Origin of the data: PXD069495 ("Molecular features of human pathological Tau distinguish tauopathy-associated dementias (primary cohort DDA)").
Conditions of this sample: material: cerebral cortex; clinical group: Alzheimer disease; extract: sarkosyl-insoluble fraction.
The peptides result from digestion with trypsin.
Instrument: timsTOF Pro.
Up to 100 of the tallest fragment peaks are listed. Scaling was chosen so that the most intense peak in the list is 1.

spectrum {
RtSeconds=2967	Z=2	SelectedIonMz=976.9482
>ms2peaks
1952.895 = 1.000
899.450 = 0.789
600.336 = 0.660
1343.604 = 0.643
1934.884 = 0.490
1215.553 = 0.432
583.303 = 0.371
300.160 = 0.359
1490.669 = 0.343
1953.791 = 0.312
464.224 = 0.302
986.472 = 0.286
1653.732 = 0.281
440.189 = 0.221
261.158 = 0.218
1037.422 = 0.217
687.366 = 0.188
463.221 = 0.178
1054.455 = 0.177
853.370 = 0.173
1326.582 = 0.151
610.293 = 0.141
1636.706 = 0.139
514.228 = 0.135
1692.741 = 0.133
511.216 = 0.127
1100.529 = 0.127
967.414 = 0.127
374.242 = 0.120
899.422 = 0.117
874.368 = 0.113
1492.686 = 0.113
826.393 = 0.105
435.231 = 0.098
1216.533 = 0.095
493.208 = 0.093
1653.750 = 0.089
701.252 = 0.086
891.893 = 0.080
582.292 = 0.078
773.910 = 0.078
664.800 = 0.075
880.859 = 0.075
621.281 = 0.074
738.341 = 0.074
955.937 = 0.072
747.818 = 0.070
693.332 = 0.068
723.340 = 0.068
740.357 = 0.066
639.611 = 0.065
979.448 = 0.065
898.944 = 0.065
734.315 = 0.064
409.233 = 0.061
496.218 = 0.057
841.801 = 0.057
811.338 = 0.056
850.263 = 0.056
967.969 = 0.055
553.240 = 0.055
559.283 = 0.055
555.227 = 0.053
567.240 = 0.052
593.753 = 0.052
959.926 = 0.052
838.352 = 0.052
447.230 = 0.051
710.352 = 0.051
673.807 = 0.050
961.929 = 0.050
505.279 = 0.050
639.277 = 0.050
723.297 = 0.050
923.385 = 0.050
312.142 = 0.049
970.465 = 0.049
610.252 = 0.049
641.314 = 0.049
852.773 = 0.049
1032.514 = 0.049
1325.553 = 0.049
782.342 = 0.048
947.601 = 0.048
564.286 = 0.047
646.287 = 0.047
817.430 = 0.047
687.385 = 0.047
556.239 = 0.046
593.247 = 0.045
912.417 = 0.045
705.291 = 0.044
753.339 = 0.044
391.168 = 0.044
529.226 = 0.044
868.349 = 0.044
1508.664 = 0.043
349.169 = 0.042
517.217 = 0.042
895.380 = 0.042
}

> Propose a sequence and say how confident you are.
1. AVEYFQDNSPDSPELNK, 99%

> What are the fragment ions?
y2 = 261.158 | b3 = 300.160 | y3 = 374.242 | b4 = 463.221 | a5 = 582.292 | y5-NH3 = 583.303 | y5 = 600.336 | b5 = 610.293 | y6 = 687.366 | a6 = 710.352 | b6 = 738.341 | b7 = 853.370 | y15++ = 891.893 | y8 = 899.450 | b8 = 967.414 | y9 = 986.472 | b9-NH3 = 1037.422 | b9 = 1054.455 | y10 = 1100.529 | y11 = 1215.553 | y12-NH3 = 1326.582 | y12 = 1343.604 | y13 = 1490.669 | y14-NH3 = 1636.706 | y14 = 1653.732 | b15 = 1692.741 | prec = 1952.895

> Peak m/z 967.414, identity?
Ion b8 is the peak at m/z 967.414: the first 8 residues (AVEYFQDN), charge 1+.

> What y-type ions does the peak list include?
y2, y3, y5, y6, y8, y9, y10, y11, y12, y13, y14 and y15.

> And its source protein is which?
Exocyst complex component 7 (EXOC7, Q9UPT5), residues 122 to 138.